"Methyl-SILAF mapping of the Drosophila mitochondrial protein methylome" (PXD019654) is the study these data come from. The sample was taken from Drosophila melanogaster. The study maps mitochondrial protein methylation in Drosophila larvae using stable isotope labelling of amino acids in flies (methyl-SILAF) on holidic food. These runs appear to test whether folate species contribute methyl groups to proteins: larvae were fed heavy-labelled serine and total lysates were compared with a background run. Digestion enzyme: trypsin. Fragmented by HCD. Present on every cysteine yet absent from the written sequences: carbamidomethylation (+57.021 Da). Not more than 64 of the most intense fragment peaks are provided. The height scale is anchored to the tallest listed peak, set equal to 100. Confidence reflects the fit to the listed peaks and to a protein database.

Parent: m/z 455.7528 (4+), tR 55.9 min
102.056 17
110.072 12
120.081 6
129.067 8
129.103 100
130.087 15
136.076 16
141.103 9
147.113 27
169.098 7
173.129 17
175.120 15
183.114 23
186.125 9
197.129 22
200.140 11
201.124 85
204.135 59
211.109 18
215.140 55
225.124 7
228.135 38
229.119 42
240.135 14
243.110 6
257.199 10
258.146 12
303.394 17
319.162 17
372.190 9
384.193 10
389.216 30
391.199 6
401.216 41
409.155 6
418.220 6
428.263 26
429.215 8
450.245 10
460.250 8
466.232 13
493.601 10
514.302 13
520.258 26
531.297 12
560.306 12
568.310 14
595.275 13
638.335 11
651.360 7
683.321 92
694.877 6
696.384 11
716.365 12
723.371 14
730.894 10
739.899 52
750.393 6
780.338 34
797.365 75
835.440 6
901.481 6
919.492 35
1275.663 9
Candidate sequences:
  VEISSEKKPVKEFN[+0.9840]GK	near certain, 99%
Modifications: deamidation on N14; Calculated monoisotopic mass: 1818.9727 Da; Explained intensity: 43%; Bond coverage: 10 of 15; Observed mass: 1818.982 Da
What each peak is:
129.103,y1-18
201.124,a2
204.135,y2
739.899,y13^2
229.119,b2
919.492,y8
147.113,y1
211.109,b2-18
102.056,imm E
319.162,y3
130.087,y1-17
723.371,y6
595.275,y5
466.232,y4
716.365,internal PVKEFN[+0.9840]
531.297,y14^3
696.384,y12^2
493.601,y13^3
730.894,y13-18^2
186.125,y2-18
460.250,y8^2
120.081,imm F